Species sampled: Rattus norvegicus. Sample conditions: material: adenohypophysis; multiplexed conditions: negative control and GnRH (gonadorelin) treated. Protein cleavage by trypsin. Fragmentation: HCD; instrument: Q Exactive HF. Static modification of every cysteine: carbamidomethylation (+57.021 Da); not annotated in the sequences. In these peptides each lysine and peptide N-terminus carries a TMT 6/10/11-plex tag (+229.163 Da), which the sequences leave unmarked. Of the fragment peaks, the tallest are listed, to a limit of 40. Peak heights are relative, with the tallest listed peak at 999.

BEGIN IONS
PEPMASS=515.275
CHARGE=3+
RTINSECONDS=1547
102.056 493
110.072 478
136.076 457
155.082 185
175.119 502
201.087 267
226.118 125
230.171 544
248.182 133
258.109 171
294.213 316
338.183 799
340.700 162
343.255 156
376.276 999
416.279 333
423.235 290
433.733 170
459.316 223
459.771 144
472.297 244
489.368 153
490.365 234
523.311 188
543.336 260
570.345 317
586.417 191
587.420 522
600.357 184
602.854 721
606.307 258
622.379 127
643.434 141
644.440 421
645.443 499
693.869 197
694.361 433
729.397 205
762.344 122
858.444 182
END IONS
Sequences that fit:
  LEQEEYM(ox)K, 99%
Mods: oxidation on M7
Matched intensity: 32%
Observed mass: 1542.803 Da
Order taken from the database: none
What each peak is: y1 = 376.28, intact tag = 230.17, immonium E = 102.06, immonium Y = 136.08, b2 = 472.30, y2-CH4SO = 459.32, b4 = 729.40, y2 = 523.31, b3 = 600.36, b5 = 858.44, b1 = 343.26, y3-CH4SO = 622.38